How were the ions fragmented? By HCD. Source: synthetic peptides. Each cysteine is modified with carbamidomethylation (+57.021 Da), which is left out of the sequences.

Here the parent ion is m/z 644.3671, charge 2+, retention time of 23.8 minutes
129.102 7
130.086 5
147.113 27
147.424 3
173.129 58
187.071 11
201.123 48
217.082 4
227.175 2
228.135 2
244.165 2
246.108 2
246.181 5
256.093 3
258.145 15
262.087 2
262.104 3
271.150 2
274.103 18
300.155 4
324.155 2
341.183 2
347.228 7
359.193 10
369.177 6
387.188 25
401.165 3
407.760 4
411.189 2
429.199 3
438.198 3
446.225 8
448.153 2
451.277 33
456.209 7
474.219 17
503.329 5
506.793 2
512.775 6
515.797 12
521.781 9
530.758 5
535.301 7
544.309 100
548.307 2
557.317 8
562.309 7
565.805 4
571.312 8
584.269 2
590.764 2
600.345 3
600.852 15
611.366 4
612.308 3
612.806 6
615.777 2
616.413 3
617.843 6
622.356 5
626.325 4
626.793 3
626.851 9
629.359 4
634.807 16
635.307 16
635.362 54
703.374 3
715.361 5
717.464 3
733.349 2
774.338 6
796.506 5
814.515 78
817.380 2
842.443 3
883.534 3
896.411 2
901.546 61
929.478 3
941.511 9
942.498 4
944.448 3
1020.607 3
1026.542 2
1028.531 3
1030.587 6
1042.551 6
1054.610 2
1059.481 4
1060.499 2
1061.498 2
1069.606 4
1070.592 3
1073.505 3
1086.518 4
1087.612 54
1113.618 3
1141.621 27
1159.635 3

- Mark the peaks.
  544.309: y10++; 814.515: y7+; 901.546: y8+; 173.129: a2+; 635.362: precursor-H2O++; 1087.612: y10+; 201.123: b2+; 451.277: y8++; 147.113: y1+; 1141.621: b11+; 387.188: b4+; 274.103: int GES; 474.219: b5+; 600.852: y11++; 258.145: b3+; 515.797: y9++; 187.071: int GE; 359.193: a4+; 521.781: b10++; 941.511: b9+; 571.312: b11++; 446.225: a5+; 129.102: y1-H2O+; 535.301: y10-H2O++; 347.228: y3+; 456.209: b5-H2O+; 562.309: b11-H2O++; 512.775: b10-H2O++; 369.177: b4-H2O+; 1030.587: y9+; 1042.551: b10+; 130.086: y1-NH3+; 246.181: y2+; 503.329: y4+; 796.506: y7-H2O+; 1069.606: y10-H2O+; 300.155: int LGE; 407.760: y7++; 217.082: int ES; 616.413: y5+; 1070.592: y10-NH3+; 717.464: y6+; 256.093: int GES-H2O; 883.534: y8-H2O+; 506.793: y9-H2O++

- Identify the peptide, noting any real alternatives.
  {"SLGESPTLRTVK": "99%"}

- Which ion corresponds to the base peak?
  You are looking at y10++ at m/z 544.309, which corresponds to the last 10 residues (GESPTLRTVK), charge 2+.

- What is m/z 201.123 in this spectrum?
  m/z 201.123: b2+, the first 2 residues (SL), charge 1+.

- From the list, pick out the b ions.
  b2, b3, b4, b5, b9, b10 and b11.